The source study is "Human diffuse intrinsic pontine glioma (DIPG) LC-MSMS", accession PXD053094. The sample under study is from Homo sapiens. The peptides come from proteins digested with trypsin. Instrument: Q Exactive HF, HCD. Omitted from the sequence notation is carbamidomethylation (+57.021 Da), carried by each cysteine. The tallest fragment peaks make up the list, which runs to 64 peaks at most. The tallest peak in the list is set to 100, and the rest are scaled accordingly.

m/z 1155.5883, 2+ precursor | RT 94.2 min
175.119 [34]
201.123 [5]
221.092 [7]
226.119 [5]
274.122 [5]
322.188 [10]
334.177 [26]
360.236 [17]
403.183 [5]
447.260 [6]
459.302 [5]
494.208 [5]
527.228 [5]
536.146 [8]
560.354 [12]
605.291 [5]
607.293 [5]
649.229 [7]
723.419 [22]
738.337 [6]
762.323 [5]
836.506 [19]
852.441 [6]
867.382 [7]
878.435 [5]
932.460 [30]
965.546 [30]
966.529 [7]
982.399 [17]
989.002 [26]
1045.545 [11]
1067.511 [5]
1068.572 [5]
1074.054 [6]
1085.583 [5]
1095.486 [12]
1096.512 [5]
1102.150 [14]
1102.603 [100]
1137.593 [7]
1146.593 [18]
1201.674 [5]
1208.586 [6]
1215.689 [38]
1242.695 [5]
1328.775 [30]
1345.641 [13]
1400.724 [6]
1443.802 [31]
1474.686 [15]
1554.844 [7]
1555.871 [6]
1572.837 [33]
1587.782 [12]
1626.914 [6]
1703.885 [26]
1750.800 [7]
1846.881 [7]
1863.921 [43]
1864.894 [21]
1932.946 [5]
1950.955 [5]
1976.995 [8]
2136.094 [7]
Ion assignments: {"175.119": "y1", "360.236": "y3", "459.302": "y4", "560.354": "y5", "723.419": "y6", "836.506": "y7", "965.546": "y8", "1102.603": "y9", "1215.689": "y10", "1328.775": "y11", "1443.802": "y12", "1572.837": "y13", "1703.885": "y14", "852.441": "y14^2", "1863.921": "y15", "932.460": "y15^2", "1976.995": "y16", "989.002": "y16^2", "1045.545": "y17^2", "1074.054": "y18^2", "221.092": "b2", "334.177": "b3", "447.260": "b4", "607.293": "b5", "738.337": "b6", "867.382": "b7", "982.399": "b8", "1095.486": "b9", "1208.586": "b10", "1345.641": "b11", "1474.686": "b12", "1587.782": "b13", "1750.800": "b14", "1950.955": "b16", "1085.583": "y9-NH3", "1554.844": "y13-H2O", "1846.881": "y15-NH3", "1932.946": "b16-H2O", "1146.593": "precursor-H2O^2", "201.123": "int TV", "274.122": "int IC", "536.146": "int CMED"}
Suggested sequence: YGIICMEDLIHEIYTVGKR
Match confidence: 99%
Close rivals: none
Chemical formula: C103H164N26O30S2
Calculated monoisotopic mass: 2309.1548 Da
Precursor mass error: +3.1 ppm
Species: Homo sapiens
Measured neutral mass: 2309.162 Da
Order taken from the database: G17-K18